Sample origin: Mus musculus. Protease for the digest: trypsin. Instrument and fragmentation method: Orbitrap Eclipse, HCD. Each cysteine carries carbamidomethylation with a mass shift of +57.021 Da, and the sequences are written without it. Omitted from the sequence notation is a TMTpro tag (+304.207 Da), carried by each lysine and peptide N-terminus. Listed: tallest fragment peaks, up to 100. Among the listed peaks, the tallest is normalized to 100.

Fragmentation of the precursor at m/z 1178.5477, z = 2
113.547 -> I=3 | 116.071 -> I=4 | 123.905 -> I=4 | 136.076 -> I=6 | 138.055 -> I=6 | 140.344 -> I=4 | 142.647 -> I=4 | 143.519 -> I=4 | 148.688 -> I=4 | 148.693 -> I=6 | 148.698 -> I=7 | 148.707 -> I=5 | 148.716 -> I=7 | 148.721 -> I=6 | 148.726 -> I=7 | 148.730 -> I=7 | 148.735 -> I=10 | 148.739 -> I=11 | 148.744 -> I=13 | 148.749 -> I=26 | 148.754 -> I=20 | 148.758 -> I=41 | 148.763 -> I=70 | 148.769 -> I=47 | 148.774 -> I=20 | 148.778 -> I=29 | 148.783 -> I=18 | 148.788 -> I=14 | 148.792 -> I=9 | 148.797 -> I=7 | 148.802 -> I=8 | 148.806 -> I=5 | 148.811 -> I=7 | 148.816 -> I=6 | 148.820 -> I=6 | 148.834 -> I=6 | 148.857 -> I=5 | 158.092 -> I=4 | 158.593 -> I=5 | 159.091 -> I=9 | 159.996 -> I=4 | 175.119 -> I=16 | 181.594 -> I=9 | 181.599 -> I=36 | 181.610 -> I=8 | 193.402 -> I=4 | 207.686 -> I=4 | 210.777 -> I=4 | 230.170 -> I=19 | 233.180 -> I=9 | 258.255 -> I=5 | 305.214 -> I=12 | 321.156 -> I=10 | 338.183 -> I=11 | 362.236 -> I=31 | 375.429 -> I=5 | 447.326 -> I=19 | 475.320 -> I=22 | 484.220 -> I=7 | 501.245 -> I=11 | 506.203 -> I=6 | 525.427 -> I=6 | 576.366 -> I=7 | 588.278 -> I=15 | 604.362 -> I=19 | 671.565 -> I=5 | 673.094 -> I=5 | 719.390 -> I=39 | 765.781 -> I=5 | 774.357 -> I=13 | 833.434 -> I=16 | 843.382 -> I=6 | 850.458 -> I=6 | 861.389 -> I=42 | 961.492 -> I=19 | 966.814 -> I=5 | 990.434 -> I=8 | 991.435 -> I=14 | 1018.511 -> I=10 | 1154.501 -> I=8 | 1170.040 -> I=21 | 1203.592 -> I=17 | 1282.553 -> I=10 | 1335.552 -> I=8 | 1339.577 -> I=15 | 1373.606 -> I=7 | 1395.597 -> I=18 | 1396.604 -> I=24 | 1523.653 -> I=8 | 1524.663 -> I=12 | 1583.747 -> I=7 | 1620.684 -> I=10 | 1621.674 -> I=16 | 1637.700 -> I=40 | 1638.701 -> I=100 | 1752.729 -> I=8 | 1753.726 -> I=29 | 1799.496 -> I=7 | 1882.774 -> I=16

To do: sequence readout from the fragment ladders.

The neutral mass is 2355.081 Da for the 2+ precursor at m/z 1178.5477.

Take water plus a proton (19.018) as the start and read the y series from the C-terminus:
y1 175.119: +156.101 = R
y2 338.183: +163.064 = Y
y3 501.245: +163.062 = Y
y4 588.278: +87.033 = S
y5 774.357: +186.079 = W
y6 861.389: +87.032 = S
y7 990.434: +129.045 = E
y? 1395.597: +405.163 = a stretch that the mass alone does not identify
y? 1523.653: +128.056 = Q
y? 1637.700: +114.047 = N
y? 1752.729: +115.029 = D
From the last y ion to the whole peptide (MH+): 603.36 = perhaps L/I + W, after taking off the terminal +304.21 (order unknown)

We read the b series from the N-terminus, starting from a proton (1.007):
b1 362.236: +361.229 = G with the terminal +304.21
b2 475.320: +113.084 = L/I
b3 604.362: +129.042 = E
b4 719.390: +115.028 = D
b5 833.434: +114.044 = N
b6 961.492: +128.058 = Q
b7 1018.511: +57.019 = G
b9 1203.592: +185.081 = perhaps A + N, or G + Q (order unknown)

b 1203.592 plus y 990.434 differs from the neutral mass plus two protons by 163.07 = Y

Combined: GLEDNQG[185.081]YESWSYYR. These steps give only the mass of each gap. I and L are not distinguished.

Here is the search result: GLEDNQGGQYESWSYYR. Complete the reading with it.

185.081 = GQ (calculated 185.080)
The peptide's calculated mass is 2355.073 Da.

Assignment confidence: firm, 99%
Labelled peaks: 136.08 (imm. Y), 158.09 (y1-17), 159.09 (imm. W), 175.12 (y1), 305.21 (intact tag), 321.16 (y2-17), 338.18 (y2), 362.24 (b1), 447.33 (a2), 475.32 (b2), 484.22 (y3-17), 501.25 (y3), 576.37 (a3), 588.28 (y4), 604.36 (b3), 719.39 (b4), 774.36 (y5), 833.43 (b5), 843.38 (y6-18), 861.39 (y6), 961.49 (b6), 990.43 (y7), 1018.51 (b7), 1170.04 (precursor-17(2+)), 1203.59 (b9), 1395.60 (y11), 1396.60 (y11 M+1), 1523.65 (y12), 1524.66 (y12 M+1), 1620.68 (y13-17), 1621.67 (y13-17 M+1), 1637.70 (y13), 1752.73 (y14)